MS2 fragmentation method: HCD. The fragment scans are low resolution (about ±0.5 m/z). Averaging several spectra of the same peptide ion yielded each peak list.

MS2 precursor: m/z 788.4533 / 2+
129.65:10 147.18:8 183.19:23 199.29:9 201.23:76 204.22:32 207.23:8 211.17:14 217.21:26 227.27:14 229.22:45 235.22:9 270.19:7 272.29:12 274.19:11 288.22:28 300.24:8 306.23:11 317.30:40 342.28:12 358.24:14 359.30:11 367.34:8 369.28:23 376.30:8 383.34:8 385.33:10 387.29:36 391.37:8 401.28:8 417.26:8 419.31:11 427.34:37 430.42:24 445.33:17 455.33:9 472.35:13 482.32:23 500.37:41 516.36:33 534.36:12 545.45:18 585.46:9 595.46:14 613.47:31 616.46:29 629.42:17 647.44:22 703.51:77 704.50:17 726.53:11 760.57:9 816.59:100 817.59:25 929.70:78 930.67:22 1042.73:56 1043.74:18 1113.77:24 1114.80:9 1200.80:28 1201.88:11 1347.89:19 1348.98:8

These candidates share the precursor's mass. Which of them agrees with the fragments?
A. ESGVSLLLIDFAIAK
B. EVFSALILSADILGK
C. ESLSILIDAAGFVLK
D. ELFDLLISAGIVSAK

Best fit: B

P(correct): 0.99
Marked peaks: 816.59 is y8+, 929.70 is y9+, 703.51 is y7+, 201.23 is a2+, 1042.73 is y10+, 229.22 is b2+, 317.30 is y3+, 516.36 is b5-H2O+, 204.22 is y2+, 616.46 is y6+, 1200.80 is y12+, 817.59 is y8+ iso1, 1113.77 is y11+, 430.42 is y4+, 930.67 is y9+ iso1, 647.44 is b6+, 1347.89 is y13+, 1043.74 is y10+ iso1, 545.45 is y5+, 629.42 is b6-H2O+, 445.33 is b4-H2O+, 704.50 is y7+ iso1, 358.24 is b3-H2O+, 211.17 is b2-H2O+, 534.36 is b5+, 1201.88 is y12+ iso1, 1114.80 is y11+ iso1, 760.57 is b7+, 1348.98 is y13+ iso1, 300.24 is y3-NH3+, 147.18 is y1+, 376.30 is b3+